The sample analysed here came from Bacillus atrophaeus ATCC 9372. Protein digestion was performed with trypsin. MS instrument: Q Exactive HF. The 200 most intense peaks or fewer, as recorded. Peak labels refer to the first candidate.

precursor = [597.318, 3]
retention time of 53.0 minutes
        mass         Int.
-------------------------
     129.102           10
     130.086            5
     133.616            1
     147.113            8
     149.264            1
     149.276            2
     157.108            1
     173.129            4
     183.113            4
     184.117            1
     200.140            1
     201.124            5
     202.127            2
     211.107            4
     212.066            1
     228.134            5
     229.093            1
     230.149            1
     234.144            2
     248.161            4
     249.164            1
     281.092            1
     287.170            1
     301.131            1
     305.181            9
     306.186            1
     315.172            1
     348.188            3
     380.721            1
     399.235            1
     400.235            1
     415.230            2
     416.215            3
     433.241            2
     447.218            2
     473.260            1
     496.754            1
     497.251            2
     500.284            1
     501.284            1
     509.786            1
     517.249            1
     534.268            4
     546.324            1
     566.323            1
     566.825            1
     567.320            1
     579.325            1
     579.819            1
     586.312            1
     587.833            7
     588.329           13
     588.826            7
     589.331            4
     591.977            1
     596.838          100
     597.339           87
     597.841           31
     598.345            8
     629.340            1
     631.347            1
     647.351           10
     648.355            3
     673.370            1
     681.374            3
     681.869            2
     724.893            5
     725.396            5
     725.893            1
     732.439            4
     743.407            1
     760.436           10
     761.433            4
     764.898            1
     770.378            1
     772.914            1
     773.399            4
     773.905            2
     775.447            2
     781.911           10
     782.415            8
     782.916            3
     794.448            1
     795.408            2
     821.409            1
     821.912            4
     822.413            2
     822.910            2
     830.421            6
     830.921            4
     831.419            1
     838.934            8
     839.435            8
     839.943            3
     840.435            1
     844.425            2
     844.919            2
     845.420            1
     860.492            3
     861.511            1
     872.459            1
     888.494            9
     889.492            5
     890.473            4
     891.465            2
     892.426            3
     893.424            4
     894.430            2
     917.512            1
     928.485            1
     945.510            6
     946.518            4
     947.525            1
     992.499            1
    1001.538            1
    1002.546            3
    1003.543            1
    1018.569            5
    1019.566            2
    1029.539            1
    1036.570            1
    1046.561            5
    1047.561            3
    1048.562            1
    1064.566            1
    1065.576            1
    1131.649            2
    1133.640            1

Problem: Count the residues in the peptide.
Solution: Its length is 15 residues.

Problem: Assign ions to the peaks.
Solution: 147.11 (y1 +K), 234.14 (y2 +S), 348.19 (y3 +N), 534.27 (y4 +W), 647.35 (y5 +L), 775.45 (y6 +K), 890.47 (y7 +D), 1018.57 (y8 +K), 509.79 (y8 2+), 1131.65 (y9 +L), 681.37 (y11 2+ +TE), 724.89 (y12 2+ +S), 781.91 (y13 2+ +N), 838.93 (y14 2+ +N), 228.13 (b2 +LN), 129.10 (y1-H2O), 130.09 (y1-NH3), 629.34 (y5-H2O), 315.17 (y5-H2O 2+), 872.46 (y7-H2O), 1001.54 (y8-NH3), 772.91 (y13-H2O 2+), 773.40 (y13-NH3 2+), 830.42 (y14-NH3 2+), 211.11 (b2-NH3), 200.14 (a2), 648.36 (y5 M+1), 725.40 (y12 2+ M+1), 725.89 (y12 2+ M+2), 773.91 (y13-NH3 2+ M+1), 782.42 (y13 2+ M+1), 782.92 (y13 2+ M+2), 830.92 (y14-NH3 2+ M+1), 831.42 (y14-NH3 2+ M+2), 839.44 (y14 2+ M+1), 839.94 (y14 2+ M+2), 1019.57 (y8 M+1)

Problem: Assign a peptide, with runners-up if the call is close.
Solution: LNNSTELKDKLWNSK - high
Another precursor seems to contribute: RLETFLQGTK [z=2] - 248.16 (y2), 305.18 (y3), 399.24 (b3), 433.24 (y4), 500.28 (b4), 546.32 (y5), 760.44 (b6), 888.49 (b7), 945.51 (b8), 1036.57 (y9), 1046.56 (b9)